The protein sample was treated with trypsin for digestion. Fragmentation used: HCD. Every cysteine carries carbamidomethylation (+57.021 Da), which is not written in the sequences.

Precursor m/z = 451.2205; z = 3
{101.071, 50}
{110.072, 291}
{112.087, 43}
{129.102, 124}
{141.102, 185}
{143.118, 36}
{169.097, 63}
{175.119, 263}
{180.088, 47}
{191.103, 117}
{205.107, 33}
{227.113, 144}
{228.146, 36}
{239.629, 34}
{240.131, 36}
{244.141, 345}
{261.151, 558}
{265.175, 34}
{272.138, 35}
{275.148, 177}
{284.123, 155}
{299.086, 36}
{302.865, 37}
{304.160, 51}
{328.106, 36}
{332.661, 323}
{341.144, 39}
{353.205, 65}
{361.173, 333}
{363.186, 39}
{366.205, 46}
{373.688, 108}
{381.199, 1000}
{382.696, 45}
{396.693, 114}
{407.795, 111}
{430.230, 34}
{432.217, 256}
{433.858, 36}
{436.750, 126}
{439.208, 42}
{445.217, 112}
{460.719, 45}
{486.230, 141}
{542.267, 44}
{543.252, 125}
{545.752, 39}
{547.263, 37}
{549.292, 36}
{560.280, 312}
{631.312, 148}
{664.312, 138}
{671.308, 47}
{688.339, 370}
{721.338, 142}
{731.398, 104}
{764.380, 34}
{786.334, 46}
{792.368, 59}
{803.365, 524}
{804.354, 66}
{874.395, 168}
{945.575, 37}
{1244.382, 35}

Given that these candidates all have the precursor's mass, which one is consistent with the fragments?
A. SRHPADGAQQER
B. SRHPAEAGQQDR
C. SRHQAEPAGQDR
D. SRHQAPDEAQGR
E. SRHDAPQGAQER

A.

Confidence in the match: confident
Peak annotations: [(101.071, "Imm-Q"), (110.072, "Imm-H"), (112.087, "Imm-R-NH3"), (141.102, "internal PA-CO"), (169.097, "internal PA"), (175.119, "y1+"), (191.103, "b3++"), (227.113, "b2-NH3+"), (239.629, "b4++"), (244.141, "b2+"), (275.148, "b5++"), (284.123, "internal PAD"), (304.160, "y2+"), (332.661, "b6++"), (341.144, "internal PADG"), (353.205, "a3+"), (361.173, "b7++"), (363.186, "b3-H2O+"), (381.199, "b3+"), (396.693, "b8++"), (432.217, "y3+"), (445.217, "precursor-H2O+++"), (460.719, "b9++"), (486.230, "y9++"), (542.267, "y4-H2O+"), (543.252, "y4-NH3+"), (545.752, "y10-H2O++"), (549.292, "b5+"), (560.280, "y4+"), (631.312, "y5+"), (664.312, "b6+"), (671.308, "y6-NH3+"), (688.339, "y6+"), (721.338, "b7+"), (764.380, "a8+"), (786.334, "y7-NH3+"), (792.368, "b8+"), (803.365, "y7+"), (874.395, "y8+")]